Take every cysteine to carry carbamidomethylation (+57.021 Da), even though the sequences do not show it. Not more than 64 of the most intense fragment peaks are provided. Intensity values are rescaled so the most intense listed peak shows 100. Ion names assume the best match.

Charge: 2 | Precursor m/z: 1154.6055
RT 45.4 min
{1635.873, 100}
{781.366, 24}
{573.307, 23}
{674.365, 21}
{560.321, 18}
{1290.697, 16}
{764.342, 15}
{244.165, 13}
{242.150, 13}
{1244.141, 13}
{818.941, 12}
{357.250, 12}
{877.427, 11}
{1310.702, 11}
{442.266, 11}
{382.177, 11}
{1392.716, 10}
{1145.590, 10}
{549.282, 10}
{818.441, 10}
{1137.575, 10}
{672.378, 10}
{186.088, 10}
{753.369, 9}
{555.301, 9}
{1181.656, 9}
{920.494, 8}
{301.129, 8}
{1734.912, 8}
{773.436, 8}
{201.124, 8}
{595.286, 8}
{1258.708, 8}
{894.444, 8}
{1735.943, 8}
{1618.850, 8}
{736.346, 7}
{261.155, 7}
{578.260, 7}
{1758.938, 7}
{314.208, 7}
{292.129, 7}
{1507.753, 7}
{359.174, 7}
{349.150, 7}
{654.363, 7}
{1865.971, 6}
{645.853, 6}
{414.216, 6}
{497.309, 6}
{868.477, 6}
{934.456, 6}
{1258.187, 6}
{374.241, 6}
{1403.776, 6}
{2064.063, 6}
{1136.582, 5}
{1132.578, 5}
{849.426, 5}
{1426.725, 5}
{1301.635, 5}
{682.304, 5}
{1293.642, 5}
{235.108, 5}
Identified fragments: 201.124 [b_2] | 244.165 [y_2] | 314.208 [b_3] | 359.174 [int(QMV)] | 442.266 [b_4] | 555.301 [b_5-H2O] | 573.307 [b_5] | 654.363 [b_6-H2O] | 672.378 [b_6] | 818.441 [y_15++] | 818.941 [y_15++ isotope] | 1145.590 [precursor-NH3++] | 1181.656 [y_11] | 1310.702 [y_12] | 1618.850 [y_15-NH3] | 1635.873 [y_15] | 1734.912 [y_16] | 1865.971 [y_17] | 2064.063 [b_19]
Suggested sequence: SLLQMVPLDEGASERPLQVPK isolated at M+1
Posterior probability: 0.90
Calculated mass: 2306.2304 Da | Bond coverage: 8 of 20 | Source protein: Inositol polyphosphate 5-phosphatase OCRL (OCRL, Q01968) | Location: 716-736 | Taxon: Homo sapiens

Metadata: Taxon: Homo sapiens. Conditions of this sample: run type: fraction series; material: cell lysate tryptic digest; method: 2D SCX-RP UHPLC-MS/MS, short gradients; fraction: SCX 50 mM salt step. Digestion enzyme: trypsin. The fragments were produced by HCD.